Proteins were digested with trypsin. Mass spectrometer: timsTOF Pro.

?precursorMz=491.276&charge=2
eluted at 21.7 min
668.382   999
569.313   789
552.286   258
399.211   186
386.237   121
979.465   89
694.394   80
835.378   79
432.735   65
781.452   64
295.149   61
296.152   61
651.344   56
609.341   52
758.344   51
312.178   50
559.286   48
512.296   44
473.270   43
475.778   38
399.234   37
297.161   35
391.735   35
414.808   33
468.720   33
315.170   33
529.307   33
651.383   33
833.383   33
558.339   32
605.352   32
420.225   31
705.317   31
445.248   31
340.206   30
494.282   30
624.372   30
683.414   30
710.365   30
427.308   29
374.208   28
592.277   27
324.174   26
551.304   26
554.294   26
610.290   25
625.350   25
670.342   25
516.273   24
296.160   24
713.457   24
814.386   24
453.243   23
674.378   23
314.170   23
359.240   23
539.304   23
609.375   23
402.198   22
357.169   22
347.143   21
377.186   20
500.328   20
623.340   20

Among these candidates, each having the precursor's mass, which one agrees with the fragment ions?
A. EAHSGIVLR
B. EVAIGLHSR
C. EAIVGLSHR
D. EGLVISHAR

C, which is EAIVGLSHR. Number of matched b and y ions: 0 for A, 3 for B, 6 for C and 0 for D.

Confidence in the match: 99%
Assigned peaks:
y2-NH3 295.15
b3-H2O 296.16
y2 312.18
b3 314.17
y3 399.21
y4-H2O 494.28
y4 512.30
y5-H2O 551.30
y5-NH3 552.29
y5 569.31
y6 668.38